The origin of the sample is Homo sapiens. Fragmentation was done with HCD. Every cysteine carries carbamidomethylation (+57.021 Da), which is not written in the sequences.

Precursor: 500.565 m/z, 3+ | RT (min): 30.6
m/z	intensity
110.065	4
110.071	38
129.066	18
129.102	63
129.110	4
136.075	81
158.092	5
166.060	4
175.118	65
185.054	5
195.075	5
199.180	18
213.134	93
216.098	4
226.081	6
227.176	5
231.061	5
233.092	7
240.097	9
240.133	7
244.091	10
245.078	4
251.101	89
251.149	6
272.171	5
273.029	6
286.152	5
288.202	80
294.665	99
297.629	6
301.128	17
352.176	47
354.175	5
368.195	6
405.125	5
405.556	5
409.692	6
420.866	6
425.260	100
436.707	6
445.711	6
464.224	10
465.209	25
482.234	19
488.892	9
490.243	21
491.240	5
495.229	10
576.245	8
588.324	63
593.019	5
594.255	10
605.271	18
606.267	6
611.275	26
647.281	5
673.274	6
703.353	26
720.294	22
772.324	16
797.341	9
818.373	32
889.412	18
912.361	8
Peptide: THKN(deam)EADDYHLR
Reliability: 99%
Alternatives: none
Protein match: Intraflagellar transport-associated protein (IFTAP, Q86VG3); Protein positions: 70-81; Protein's organism: Homo sapiens; Precursor neutral mass: 1498.673 Da
Matched peaks: y1 175.118 | y2 288.202 | y3 425.260 | y3 2+ 213.134 | y4 588.324 | y4 2+ 294.665 | y5 703.353 | y5 2+ 352.176 | y6 818.373 | y6 2+ 409.692 | y7 889.412 | b4 482.234 | b5 611.275 | b7 797.341 | b8 912.361 | y1-NH3 158.092 | y4-NH3 2+ 286.152 | b4-H2O 464.224 | b4-NH3 465.209 | b5-NH3 594.255 | b5-NH3 2+ 297.629 | int DD 231.061 | int N(deam)E 245.078 | int HL 251.149 | int YH 301.128 | Imm-H 110.071 | Imm-Y 136.075